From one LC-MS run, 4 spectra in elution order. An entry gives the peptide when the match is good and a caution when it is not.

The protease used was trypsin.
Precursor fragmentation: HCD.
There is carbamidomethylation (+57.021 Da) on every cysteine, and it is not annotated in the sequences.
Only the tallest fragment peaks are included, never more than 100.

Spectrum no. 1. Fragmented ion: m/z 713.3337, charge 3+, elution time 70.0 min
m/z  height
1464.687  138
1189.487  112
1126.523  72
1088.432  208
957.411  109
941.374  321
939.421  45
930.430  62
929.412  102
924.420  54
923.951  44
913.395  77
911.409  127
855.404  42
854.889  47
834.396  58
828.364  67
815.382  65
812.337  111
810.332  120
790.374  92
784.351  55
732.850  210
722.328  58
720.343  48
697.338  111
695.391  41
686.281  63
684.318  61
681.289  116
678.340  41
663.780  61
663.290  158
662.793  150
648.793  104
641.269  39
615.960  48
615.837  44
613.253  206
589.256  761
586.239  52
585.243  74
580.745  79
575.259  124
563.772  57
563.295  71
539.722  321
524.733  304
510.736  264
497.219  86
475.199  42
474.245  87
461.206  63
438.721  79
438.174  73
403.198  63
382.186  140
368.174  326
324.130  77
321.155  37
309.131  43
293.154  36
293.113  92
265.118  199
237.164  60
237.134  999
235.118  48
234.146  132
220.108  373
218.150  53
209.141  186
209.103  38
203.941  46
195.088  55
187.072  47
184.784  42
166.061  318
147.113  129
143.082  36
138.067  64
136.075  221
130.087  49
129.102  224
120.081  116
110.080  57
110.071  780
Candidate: YEPFHPGPSPVDHDSLESK (almost certain)
Modified residues: none; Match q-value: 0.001; Precursor neutral mass: 2136.979 Da; Specificity: one end was not made by the enzyme
Fragment ions: 110.071 Imm-H, 120.081 Imm-F, 129.102 y1-18, 130.087 y1-17, 136.075 Imm-Y, 147.113 y1, 234.146 y2, 265.118 a2, 293.113 b2, 382.186 int PFH, 563.295 y5, 563.772 y10(2+), 615.960 y17(3+), 678.340 y6, 684.318 y13(2+), 732.850 y14(2+), 815.382 y7, 828.364 b7, 913.395 y8-17, 930.430 y8, 1126.523 y10, 1464.687 y14

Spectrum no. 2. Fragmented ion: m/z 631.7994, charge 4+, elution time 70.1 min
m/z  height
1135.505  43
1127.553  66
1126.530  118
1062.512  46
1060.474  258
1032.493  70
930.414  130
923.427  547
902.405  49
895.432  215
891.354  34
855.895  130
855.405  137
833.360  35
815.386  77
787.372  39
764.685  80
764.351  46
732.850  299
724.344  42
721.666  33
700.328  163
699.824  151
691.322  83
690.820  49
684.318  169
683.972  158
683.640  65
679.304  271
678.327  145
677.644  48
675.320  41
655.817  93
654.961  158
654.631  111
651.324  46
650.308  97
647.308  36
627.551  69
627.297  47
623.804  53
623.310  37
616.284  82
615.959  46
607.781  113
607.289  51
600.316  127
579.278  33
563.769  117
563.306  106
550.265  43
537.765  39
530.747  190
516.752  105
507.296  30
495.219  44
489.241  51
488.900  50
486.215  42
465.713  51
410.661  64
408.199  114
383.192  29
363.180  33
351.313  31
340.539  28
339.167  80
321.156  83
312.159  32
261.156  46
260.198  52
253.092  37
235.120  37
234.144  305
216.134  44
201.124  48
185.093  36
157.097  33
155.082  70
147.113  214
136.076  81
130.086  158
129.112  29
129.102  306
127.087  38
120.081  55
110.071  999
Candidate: [Acetyl]-RTSYEPFHPGPSPVDHDSLESK (more likely than not)
Precursor neutral mass: 2523.168 Da
Fragment ions: 110.071 Imm-H, 120.081 Imm-F, 127.087 int PG-28, 129.102 y1-18, 129.112 Imm-R, 130.086 y1-17, 136.076 Imm-Y, 147.113 y1, 155.082 int PG, 157.097 int PS-28, 185.093 int PS, 201.124 int SL, 216.134 y2-18, 234.144 y2, 235.120 int HP, 253.092 int DH, 339.167 int PGPS, 408.199 y7(2+), 465.713 y8(2+), 488.900 y14(3+), 530.747 b8(2+), 550.265 b4, 563.306 y5, 563.769 y10(2+), 579.278 b9(2+), 607.289 y11(2+), 607.781 b10(2+), 615.959 y17(3+), 616.284 b16(3+), 627.297 parent-18(4+), 627.551 parent-17(4+), 647.308 b11-18(2+), 654.631 b17(3+), 654.961 b17(3+)+i, 655.817 y12(2+), 675.320 y13-18(2+), 678.327 y6, 679.304 b5, 683.640 b18(3+), 684.318 y13(2+), 690.820 b12-18(2+), 691.322 b12-17(2+), 699.824 b12(2+), 700.328 b12(2+)+i, 724.344 y14-17(2+), 732.850 y14(2+), 764.351 b20(3+), 764.685 b20(3+)+i, 815.386 y7, 855.405 b15(2+), 895.432 a7, 923.427 b7, 930.414 y8, 1032.493 a8, 1060.474 b8, 1126.530 y10

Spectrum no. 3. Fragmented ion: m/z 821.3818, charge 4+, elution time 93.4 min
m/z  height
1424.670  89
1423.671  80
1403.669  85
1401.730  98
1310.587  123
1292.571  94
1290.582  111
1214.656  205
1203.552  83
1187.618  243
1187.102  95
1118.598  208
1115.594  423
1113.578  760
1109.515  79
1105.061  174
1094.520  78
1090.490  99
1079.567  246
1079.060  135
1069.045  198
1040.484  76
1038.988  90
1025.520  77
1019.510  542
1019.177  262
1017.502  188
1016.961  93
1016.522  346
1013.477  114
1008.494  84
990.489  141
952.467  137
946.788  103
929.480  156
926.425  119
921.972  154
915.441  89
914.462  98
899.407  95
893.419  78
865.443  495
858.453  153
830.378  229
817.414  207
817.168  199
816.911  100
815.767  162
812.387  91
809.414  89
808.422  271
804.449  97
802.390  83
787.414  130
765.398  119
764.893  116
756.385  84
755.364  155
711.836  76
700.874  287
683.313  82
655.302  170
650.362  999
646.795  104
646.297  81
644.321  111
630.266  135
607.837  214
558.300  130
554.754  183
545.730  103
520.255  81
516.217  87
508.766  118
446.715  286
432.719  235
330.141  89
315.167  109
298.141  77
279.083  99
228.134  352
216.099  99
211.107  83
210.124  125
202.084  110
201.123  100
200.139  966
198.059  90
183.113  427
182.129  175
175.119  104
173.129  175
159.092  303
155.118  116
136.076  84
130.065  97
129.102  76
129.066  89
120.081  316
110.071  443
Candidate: MM[Oxidation]VDKDGDVTVTNDGATILSMM[Oxidation]DVDHQIAK (less likely); alternatively MM[Oxidation]VDKDGDVTVTNDGATILSM[Oxidation]MDVDHQIAK (less likely); alternatively M[Oxidation]MVDKDGDVTVTNDGATILSMM[Oxidation]DVDHQIAK (less likely); alternatively M[Oxidation]MVDKDGDVTVTNDGATILSM[Oxidation]MDVDHQIAK (less likely)
Localization is not certain.
Precursor neutral mass: 3281.498 Da
Fragment ions, assuming the first: 110.071 Imm-H, 129.102 y1-18, 200.139 y2-18, 201.123 y2-17, 279.083 b2, 545.730 b10-18(2+), 1040.484 b20(2+), 1203.552 y10, 1290.582 y11, 1403.669 y12

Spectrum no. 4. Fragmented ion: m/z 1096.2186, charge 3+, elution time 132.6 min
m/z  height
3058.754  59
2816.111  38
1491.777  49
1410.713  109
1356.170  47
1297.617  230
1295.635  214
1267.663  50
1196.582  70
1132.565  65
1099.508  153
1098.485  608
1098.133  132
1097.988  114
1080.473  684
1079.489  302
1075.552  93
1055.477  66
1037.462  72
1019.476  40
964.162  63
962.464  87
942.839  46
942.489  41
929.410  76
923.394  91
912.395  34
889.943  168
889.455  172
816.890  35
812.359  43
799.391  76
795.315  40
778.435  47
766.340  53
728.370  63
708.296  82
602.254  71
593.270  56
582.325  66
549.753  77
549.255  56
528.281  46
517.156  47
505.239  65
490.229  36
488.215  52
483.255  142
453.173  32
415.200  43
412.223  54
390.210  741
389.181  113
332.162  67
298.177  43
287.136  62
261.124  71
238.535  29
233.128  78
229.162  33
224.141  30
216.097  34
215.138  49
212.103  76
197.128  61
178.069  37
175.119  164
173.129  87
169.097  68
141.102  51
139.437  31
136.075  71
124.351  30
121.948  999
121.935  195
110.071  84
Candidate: [Delta:H(2)C(2)]-MKEIAEAYLGYPVTNAVITVPAYFNDSQR (more likely than not)
Precursor neutral mass: 3285.634 Da
Fragment ions: 136.075 Imm-Y, 141.102 int PA-28, 169.097 int PA, 175.119 y1, 197.128 int PV, 215.138 int IT, 216.097 int TN, 233.128 int YP-28, 261.124 int YP, 287.136 int TNA, 298.177 int PVT, 332.162 int PAY, 390.210 y3, 415.200 b3, 483.255 int PVTNA, 488.215 y4-17, 505.239 y4, 528.281 b4, 549.255 y9(2+), 582.325 int PVTNAV, 593.270 int PAYFN, 602.254 y5-17, 708.296 int PAYFND, 728.370 b6, 766.340 y6, 799.391 b7, 889.455 b16(2+), 889.943 y16-17(2+), 912.395 y7-17, 929.410 y7, 962.464 b8, 1075.552 b9, 1079.489 y9-18, 1080.473 y9-17, 1132.565 b10, 1196.582 y10, 1295.635 b11, 1297.617 y11, 1410.713 y12, 1491.777 b13